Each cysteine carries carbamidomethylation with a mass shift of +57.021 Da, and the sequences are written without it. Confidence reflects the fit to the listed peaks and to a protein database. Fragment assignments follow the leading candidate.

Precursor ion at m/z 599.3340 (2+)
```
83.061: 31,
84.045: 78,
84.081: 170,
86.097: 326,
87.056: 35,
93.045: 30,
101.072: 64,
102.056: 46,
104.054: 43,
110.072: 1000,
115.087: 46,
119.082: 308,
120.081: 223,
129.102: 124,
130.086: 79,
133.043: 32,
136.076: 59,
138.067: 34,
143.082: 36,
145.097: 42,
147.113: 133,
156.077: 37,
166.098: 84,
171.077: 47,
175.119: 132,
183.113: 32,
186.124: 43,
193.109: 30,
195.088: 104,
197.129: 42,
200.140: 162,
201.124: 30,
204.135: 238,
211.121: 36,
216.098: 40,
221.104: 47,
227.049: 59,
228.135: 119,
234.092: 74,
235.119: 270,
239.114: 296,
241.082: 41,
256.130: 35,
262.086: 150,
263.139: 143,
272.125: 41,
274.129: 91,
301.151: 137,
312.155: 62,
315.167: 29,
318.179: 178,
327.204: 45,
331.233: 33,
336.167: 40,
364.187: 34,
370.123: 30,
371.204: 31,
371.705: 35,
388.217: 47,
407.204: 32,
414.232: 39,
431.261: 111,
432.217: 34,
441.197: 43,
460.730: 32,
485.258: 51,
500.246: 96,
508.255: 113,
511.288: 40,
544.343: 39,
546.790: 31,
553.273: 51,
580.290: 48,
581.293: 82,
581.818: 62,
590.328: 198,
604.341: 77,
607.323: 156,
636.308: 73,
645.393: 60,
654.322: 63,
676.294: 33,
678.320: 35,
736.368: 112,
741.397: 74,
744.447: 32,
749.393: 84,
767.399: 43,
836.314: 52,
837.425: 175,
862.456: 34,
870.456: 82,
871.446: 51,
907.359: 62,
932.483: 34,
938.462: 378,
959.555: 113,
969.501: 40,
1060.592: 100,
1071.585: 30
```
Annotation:
147.113,y1
204.135,y2
318.179,y3
431.261,y4
544.343,y5
645.393,y6
959.555,y9
1060.592,y10
239.114,b2
553.273,b5
654.322,b6
767.399,b7
129.102,y1-H2O
130.086,y1-NH3
186.124,y2-H2O
301.151,y3-NH3
414.232,y4-NH3
221.104,b2-H2O
636.308,b6-H2O
749.393,b7-H2O
211.121,a2
590.328,parent-H2O^2+
315.167,internal SQV
84.045,immonium Q-NH3
84.081,immonium K-NH3
86.097,immonium L/I
87.056,immonium N
101.072,immonium Q
110.072,immonium H
Possible peptides:
* HTSQVTILNGK (99%)
Modified residues: none; Chemical formula: C51H88N16O17; Backbone bonds with an ion: 8 of 10; Order not fixed by the main ion series: S3-V5

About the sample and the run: The proteins were cleaved with trypsin. Fragmentation was done with HCD.